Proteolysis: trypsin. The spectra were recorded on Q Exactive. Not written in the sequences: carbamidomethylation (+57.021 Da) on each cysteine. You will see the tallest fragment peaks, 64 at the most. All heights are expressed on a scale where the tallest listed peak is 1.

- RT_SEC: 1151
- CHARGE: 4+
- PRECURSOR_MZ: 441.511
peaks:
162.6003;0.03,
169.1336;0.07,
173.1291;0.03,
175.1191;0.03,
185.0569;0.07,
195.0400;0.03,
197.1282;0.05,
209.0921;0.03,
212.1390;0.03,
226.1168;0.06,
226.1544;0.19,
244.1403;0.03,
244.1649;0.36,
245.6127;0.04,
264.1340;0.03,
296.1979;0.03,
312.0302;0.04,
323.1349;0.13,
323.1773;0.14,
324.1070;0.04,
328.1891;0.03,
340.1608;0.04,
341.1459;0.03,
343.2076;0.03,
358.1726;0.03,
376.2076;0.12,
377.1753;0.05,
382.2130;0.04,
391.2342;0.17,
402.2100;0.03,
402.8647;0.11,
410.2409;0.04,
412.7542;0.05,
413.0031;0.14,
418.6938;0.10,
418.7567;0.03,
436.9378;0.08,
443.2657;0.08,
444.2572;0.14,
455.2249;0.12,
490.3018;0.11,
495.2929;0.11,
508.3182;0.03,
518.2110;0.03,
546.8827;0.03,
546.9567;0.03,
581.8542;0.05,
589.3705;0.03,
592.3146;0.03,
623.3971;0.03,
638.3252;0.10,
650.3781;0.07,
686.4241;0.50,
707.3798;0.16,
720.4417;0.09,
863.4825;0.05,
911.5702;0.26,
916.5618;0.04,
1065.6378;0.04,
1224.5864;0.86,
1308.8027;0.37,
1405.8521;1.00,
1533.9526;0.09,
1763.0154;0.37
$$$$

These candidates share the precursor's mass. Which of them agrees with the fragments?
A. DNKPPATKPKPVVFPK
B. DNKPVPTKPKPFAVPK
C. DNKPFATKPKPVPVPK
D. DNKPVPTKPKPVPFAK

Best fit: A

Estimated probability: 99%
Fragment matches: 169.13 = internal PV-CO, 197.13 = internal PV, 226.15 = y2-H2O, 244.16 = y2, 296.20 = internal PVV, 340.16 = b3-H2O, 341.15 = b3-NH3, 358.17 = b3, 391.23 = y3, 412.75 = y15(4+), 436.94 = y12(3+), 443.27 = internal PVVF, 455.22 = b4, 490.30 = y4, 495.29 = internal PPATK, 589.37 = y5, 686.42 = y6, 911.57 = y8, 1308.80 = y12, 1405.85 = y13, 1533.95 = y14, 1763.02 = parent